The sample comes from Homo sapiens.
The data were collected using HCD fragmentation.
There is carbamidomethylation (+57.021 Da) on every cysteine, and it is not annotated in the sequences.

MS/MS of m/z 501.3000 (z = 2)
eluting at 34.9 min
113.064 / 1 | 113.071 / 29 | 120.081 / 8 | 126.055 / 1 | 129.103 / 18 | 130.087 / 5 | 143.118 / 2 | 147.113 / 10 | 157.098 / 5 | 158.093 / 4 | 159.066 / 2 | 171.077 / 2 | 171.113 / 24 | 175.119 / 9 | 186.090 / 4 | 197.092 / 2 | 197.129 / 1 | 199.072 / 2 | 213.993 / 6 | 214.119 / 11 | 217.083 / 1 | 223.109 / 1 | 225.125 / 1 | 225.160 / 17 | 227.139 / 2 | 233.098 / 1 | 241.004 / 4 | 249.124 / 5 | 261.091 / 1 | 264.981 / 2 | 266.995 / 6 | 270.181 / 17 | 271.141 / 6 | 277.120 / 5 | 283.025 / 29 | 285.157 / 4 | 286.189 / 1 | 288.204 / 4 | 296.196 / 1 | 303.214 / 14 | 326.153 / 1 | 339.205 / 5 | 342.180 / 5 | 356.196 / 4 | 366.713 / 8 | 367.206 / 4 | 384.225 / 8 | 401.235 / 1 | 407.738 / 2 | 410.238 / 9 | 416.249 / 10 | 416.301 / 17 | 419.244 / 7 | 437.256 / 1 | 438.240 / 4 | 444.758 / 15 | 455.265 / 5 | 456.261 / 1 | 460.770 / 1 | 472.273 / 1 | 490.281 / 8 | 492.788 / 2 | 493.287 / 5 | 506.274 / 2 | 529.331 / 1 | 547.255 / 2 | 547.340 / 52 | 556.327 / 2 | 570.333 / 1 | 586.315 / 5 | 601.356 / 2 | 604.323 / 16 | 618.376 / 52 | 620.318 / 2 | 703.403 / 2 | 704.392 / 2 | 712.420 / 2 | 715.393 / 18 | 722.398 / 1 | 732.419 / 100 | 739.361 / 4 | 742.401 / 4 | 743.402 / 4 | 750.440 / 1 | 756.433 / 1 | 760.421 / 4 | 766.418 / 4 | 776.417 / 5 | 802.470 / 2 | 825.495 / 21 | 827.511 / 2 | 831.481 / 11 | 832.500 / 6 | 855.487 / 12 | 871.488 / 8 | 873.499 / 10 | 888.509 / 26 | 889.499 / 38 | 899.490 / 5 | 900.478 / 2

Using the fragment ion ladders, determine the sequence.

The neutral mass calculated from the precursor m/z 501.3000 and charge 2+ is 1000.585 Da.

y-ion ladder, read starting at the C-terminus, from H2O plus a proton (19.018):
y1 147.113: +128.095 = K
y2 303.214: +156.101 = R
y3 416.301: +113.087 = L/I
y4 547.340: +131.039 = M
y5 618.376: +71.036 = A
y6 732.419: +114.043 = N
y7 831.481: +99.062 = V
y8 888.509: +57.028 = G
Last y ion to MH+: 113.08 = L/I

b ions in order from the N-terminus, measured from a proton (1.007):
b2 171.113: +170.106 = a gap that may be A + V, or G + L/I (this step gives no order)
b3 270.181: +99.068 = V
b4 384.225: +114.044 = N
b5 455.265: +71.040 = A
b(n) 855.487: +400.222 = an unassigned stretch
Subtracting water and the last b ion from MH+: 128.10 = K

The matched sequence, LGVNAMLRK, has a theoretical mass of 1000.585 Da. Caveat: nothing in these steps tells L from I.

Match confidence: secure
Peak labels: 732.419 -> y6, 547.340 -> y4, 618.376 -> y5, 888.509 -> y8, 171.113 -> b2, 715.393 -> y6-NH3, 129.103 -> y1-H2O, 270.181 -> b3, 416.301 -> y3, 444.758 -> y8++, 303.214 -> y2, 855.487 -> b8, 831.481 -> y7, 214.119 -> int VN, 416.249 -> y7++, 147.113 -> y1, 384.225 -> b4, 871.488 -> y8-NH3, 366.713 -> y6++, 419.244 -> b8-H2O++, 271.141 -> int GVN, 157.098 -> int GV, 342.180 -> int GVNA, 130.087 -> y1-NH3, 455.265 -> b5, 438.240 -> b5-NH3, 158.093 -> int NA-CO, 285.157 -> int VNA, 186.090 -> int NA, 143.118 -> a2, 492.788 -> precursor-NH3++, 407.738 -> y7-NH3++, 472.273 -> int AMLR, 529.331 -> y4-H2O, 401.235 -> int MLR, 286.189 -> y2-NH3, 437.256 -> b5-H2O